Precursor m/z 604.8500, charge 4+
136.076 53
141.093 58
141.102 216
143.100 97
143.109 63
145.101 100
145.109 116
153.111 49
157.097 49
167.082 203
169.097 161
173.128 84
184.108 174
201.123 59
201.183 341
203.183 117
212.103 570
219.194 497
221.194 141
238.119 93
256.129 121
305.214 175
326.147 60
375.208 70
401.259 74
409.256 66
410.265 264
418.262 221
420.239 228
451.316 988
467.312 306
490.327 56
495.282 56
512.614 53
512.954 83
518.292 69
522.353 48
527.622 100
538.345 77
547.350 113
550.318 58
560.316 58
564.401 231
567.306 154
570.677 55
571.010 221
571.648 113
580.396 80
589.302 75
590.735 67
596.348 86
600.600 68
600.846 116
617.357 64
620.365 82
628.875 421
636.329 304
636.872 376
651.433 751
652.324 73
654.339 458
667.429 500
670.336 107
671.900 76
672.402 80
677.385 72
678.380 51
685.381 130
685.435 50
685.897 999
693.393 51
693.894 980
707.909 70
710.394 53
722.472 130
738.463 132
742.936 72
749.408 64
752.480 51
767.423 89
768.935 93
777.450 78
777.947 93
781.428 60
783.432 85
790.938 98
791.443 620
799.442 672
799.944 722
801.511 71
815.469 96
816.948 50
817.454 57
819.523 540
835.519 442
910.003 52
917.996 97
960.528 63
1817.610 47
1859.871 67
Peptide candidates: {"(+304.21)-DFSIGK(+304.21)NP(+15.99)NPASIK(+304.21)": 0.70, "(+304.21)-DFSIGK(+304.21)NPNP(+15.99)ASIK(+304.21)": 0.30}
Fragment assignments, taking the likeliest candidate:
| m/z | ion |
|---|---|
| 451.316 | y1 +K(+304.21) |
| 564.401 | y2 +I |
| 651.433 | y3 +S |
| 722.472 | y4 +A |
| 819.523 | y5 +P |
| 410.265 | y5++ |
| 420.239 | b1 +(+304.21)-D |
| 567.306 | b2 +F |
| 654.339 | b3 +S |
| 767.423 | b4 +I |
| 628.875 | b6++ +GK(+304.21) |
| 685.897 | b7++ +N |
| 799.442 | b9++ +P(+15.99)N |
| 801.511 | y5-H2O |
| 401.259 | y5-H2O++ |
| 636.329 | b3-H2O |
| 749.408 | b4-H2O |
| 620.365 | b6-NH3++ |
| 677.385 | b7-NH3++ |
| 917.996 | b12-H2O++ |
| 600.600 | prec-NH3++++ |
| 238.119 | internal PAS-H2O |
| 256.129 | internal PAS |
| 305.214 | whole tag |
| 600.846 | prec-NH3++++ iso1 |
| 799.944 | b9++ iso1 |

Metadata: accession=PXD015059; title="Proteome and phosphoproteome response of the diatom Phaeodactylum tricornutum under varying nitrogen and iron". The specimen is from Phaeodactylum tricornutum. The sample: material: cells; fraction: fraction 2. The mass spectrometer used for acquisition was LTQ Orbitrap Velos.